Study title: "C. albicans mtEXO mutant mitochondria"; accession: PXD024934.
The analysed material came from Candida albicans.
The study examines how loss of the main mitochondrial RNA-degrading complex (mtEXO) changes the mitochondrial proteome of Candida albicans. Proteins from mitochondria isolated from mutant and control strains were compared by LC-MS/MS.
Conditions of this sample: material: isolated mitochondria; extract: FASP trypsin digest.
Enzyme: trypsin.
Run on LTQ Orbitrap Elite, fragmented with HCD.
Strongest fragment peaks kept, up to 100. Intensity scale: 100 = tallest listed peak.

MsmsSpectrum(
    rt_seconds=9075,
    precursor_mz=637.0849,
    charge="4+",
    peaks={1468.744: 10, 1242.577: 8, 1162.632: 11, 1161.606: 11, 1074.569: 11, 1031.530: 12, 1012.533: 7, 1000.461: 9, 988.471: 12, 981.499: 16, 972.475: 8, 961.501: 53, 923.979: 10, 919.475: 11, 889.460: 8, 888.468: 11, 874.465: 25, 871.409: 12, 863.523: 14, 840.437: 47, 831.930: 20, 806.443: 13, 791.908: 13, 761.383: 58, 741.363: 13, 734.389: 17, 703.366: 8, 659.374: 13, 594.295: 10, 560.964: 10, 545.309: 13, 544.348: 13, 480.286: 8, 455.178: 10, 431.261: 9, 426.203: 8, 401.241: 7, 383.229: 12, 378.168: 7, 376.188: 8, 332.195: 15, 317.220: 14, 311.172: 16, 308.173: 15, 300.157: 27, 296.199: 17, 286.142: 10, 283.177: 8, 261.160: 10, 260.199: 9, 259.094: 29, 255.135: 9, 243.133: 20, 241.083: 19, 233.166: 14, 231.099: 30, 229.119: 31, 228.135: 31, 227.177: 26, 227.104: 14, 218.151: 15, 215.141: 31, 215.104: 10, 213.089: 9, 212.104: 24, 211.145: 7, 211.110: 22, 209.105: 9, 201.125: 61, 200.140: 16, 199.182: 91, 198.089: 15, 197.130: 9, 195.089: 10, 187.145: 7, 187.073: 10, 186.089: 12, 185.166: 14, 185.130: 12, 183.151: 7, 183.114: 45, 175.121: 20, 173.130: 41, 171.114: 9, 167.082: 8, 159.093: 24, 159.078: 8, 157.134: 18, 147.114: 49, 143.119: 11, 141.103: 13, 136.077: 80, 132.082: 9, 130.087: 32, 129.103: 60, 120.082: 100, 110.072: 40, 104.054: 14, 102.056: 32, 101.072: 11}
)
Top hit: LLEEVDAIGHLINKEEMMYGIK
Conf.: firm
Modifications: none | Elemental formula: C113H185N27O35S2 | Monoisotopic mass: 2544.2968 Da | Mass error: +5.4 ppm | Backbone bonds with an ion: 13 of 21 | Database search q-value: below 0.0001 | Protein: Proteasome regulatory particle lid subunit (RPN5, A0A1D8PP77) | Position in protein: 434-455 | Species: Candida albicans | Neutral mass: 2544.310 Da | Residues the ladder does not order: E3-V5, G9-H10, N13-K14, E16-M18
Assignments: 147.114 = y1; 260.199 = y2; 317.220 = y3; 480.286 = y4; 871.409 = y7; 1000.461 = y8; 1242.577 = y10; 1468.744 = y12; 831.930 = y14(2+); 888.468 = y15(2+); 923.979 = y16(2+); 981.499 = y17(2+); 227.177 = b2; 129.103 = y1-H2O; 130.087 = y1-NH3; 594.295 = y5-NH3; 199.182 = a2; 286.142 = int(VDA); 300.157 = int(DAI); 308.173 = int(IGH); 102.056 = Imm-E; 104.054 = Imm-M; 110.072 = Imm-H; 136.077 = Imm-Y
Apparently also in the isolation window: LSISISEAEVAR, 2+, precursor 637.85. Ions: 175.121 = y1; 201.125 = b2; 401.241 = b4; 545.309 = y5; 761.383 = y7; 874.465 = y8; 961.501 = y9